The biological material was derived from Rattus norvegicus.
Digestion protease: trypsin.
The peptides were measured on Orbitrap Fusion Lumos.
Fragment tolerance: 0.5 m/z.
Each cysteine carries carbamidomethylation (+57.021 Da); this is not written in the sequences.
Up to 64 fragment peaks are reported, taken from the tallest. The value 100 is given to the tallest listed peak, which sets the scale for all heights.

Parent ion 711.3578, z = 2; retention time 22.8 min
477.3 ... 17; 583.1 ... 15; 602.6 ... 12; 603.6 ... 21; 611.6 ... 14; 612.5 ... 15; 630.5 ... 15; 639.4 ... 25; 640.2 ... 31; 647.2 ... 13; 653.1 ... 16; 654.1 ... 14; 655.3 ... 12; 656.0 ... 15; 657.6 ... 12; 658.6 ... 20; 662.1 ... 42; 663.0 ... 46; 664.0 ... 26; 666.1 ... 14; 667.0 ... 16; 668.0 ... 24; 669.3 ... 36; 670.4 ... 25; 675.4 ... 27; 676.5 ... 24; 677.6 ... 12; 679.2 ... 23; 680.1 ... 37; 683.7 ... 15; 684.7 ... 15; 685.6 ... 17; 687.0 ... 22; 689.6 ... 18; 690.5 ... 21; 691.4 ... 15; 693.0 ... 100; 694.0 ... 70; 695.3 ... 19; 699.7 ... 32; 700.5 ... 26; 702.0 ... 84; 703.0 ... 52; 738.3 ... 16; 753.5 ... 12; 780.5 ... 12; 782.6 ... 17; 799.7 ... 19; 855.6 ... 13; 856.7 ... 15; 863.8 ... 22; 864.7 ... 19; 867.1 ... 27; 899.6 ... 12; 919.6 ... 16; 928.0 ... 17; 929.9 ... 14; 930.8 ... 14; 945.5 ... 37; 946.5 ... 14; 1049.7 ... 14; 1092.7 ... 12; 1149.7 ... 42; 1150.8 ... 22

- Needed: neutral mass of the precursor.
  1420.701 Da, the result of (m/z minus 1.00728) times 2.

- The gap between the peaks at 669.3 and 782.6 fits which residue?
  The gap equals 113.3 and corresponds to leucine or isoleucine (L/I), which has a residue mass of 113.1.

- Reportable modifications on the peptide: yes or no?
  No, none to report.

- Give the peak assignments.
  {"477.3": "b5+", "640.2": "b6+", "668.0": "y12++", "669.3": "y6+", "702.0": "prec-H2O++", "753.5": "b7+", "782.6": "y7+", "899.6": "b8-NH3+", "945.5": "y8+", "946.5": "y8+ M+1", "1092.7": "y9+", "1149.7": "y10+", "1150.8": "y10+ M+1"}

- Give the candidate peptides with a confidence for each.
  1. SGKGFYIYQSGSK: 0.99

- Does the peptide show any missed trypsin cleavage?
  1, namely after K3.

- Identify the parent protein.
  Trifunctional enzyme subunit alpha, mitochondrial (Hadha, Q64428), residues 632 to 644.

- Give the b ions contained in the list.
  b5, b6 and b7.